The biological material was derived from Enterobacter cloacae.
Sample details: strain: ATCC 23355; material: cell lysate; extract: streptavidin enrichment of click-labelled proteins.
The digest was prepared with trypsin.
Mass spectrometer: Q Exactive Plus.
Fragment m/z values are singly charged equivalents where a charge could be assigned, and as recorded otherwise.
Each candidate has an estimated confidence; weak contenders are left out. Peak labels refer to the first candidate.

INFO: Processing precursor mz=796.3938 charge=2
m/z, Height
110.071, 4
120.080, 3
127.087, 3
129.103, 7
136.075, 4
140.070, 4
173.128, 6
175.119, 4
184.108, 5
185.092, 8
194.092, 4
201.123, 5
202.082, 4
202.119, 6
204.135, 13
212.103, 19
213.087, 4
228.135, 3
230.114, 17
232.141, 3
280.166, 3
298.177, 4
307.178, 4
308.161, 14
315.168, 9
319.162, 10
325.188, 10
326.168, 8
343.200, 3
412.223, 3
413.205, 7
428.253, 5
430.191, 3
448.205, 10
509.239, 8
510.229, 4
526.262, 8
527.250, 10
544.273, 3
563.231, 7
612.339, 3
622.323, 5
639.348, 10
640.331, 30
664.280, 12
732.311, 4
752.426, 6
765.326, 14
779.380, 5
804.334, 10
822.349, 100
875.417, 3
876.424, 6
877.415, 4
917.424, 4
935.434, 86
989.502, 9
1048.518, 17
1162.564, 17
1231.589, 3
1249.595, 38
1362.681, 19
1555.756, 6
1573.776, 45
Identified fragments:
y2 +GK	204.135
y3 +N[Deamidated]	319.162
y4 +E	448.205
y5 +D	563.231
y6 +T	664.280
y7 +T	765.326
y8 +G	822.349
y9 +I	935.434
y10 +I	1048.518
y11 +N	1162.564
y12 +S	1249.595
y13 +I	1362.681
b2 +QT	230.114
b3 +I	343.200
b5 +SN	544.273
y1-H2O	129.103
y4-H2O	430.191
y8-H2O	804.334
y9-H2O	917.424
y12-H2O	1231.589
b2-H2O	212.103
b2-NH3	213.087
b3-H2O	325.188
b3-NH3	326.168
b4-H2O	412.223
b4-NH3	413.205
b5-H2O	526.262
b5-NH3	527.250
b6-H2O	639.348
b6-NH3	640.331
b7-H2O	752.426
a2	202.119
int(IS-CO)	173.128
int(IS)	201.123
int(SN)	202.082
int(NI)	228.135
int(ISN)	315.168
int(ISNI)	428.253
Proposed sequence: QTISNIIGTTDEN[Deamidated]GK
Match probability: 99%
Elemental formula: C65H110N18O28
Error: -0.4 ppm
Intensity explained: 76%
Protein's organism: Enterobacter cloacae
Stretches of unproven order: Q1-T2, G14-K15